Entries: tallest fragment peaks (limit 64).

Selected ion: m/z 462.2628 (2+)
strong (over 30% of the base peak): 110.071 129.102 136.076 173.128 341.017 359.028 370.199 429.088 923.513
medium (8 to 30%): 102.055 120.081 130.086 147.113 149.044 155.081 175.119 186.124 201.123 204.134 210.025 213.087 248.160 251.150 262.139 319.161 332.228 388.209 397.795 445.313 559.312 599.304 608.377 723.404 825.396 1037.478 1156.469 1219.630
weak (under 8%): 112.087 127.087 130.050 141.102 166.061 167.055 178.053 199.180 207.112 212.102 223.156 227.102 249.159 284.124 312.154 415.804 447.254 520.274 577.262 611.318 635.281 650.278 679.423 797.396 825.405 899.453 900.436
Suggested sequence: SLLYKDGK
Reliability: high
Could also be: none
Chemical formula: C42H70N10O13 | Calculated monoisotopic mass: 922.5124 Da | Share of listed intensity explained: 32% | Bond coverage: 5 of 7 | Order not fixed by the main ion series: S1-L2, L3-Y4
Annotation:
mz,ion
147.113,y1
204.134,y2
319.161,y3
447.254,y4
723.404,y6
201.123,b2
129.102,y1-H2O
130.086,y1-NH3
186.124,y2-H2O
173.128,a2
923.513,p
520.274,internal-LYKD
136.076,immonium Y

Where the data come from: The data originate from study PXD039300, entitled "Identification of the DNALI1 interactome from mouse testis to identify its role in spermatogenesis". Sample source (organism): Mus musculus. Conditions of this sample: material: testis; genotype: wild type; treatment: anti-DNALI1 immunoprecipitation; extract: anti-DNALI1 immunoprecipitate; method: Orbitrap Fusion HCD DDA. Proteolysis was carried out with trypsin. Note that fragments of known charge are reported as if singly charged.